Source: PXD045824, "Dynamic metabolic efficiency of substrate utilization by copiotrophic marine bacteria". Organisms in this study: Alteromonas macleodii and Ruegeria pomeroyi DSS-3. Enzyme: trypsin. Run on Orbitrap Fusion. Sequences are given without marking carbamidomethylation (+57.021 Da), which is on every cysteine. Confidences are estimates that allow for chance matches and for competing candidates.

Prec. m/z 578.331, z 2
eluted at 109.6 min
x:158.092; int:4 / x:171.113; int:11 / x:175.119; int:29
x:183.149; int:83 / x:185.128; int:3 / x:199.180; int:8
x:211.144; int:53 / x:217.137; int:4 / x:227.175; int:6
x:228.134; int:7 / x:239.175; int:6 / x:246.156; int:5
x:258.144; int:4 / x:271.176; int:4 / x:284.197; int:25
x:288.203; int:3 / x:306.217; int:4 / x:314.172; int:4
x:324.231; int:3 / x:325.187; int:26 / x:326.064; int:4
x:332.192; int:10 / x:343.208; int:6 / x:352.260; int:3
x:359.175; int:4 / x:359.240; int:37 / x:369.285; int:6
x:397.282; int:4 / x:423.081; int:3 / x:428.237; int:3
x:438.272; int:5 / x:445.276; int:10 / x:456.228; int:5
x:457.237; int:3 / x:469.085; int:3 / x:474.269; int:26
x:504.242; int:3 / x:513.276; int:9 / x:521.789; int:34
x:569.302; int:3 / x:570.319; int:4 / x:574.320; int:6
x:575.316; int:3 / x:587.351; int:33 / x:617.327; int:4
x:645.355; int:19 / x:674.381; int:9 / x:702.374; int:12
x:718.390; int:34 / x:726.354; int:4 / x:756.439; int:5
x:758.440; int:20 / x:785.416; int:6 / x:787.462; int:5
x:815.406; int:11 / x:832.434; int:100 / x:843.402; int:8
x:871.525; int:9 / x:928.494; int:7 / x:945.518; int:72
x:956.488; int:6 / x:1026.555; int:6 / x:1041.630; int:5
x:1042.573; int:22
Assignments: 175.119 = y(1) +R, 288.203 = y(2) +I, 359.240 = y(3) +A, 474.269 = y(4) +D, 587.351 = y(5) +L, 718.390 = y(6) +M, 832.434 = y(7) +N, 945.518 = y(8) +L, 1042.573 = y(9) +P, 521.789 = y(9)++, 211.144 = b(2) +LP, 324.231 = b(3) +L, 438.272 = b(4) +N, 158.092 = y(1)-NH3, 271.176 = y(2)-NH3, 457.237 = y(4)-NH3, 570.319 = y(5)-NH3, 815.406 = y(7)-NH3, 928.494 = y(8)-NH3, 513.276 = y(9)-NH3++, 306.217 = b(3)-H2O, 183.149 = a(2), 185.128 = internal AI, 228.134 = internal LN, 325.187 = internal PLN, 359.175 = internal LNM, 456.228 = internal PLNM
Leading candidate: LPLNMLDAIR - confident, 99%
Mods: none | Share of listed intensity explained: 71% | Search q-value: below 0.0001 | From protein: Glutamine synthetase III (glnT, Q5LT41) | Position in protein: 387-396 | Species: Ruegeria pomeroyi | Observed mass: 1154.647 Da | Order taken from the database: none
Another precursor seems to contribute: LGLLLAELGQK (2+), giving 171.113 = b(2), 284.197 = b(3), 332.192 = y(3), 397.282 = b(4), 445.276 = y(4), 574.320 = y(5), 645.355 = y(6), 758.440 = y(7), 871.525 = y(8), 1041.630 = y(10)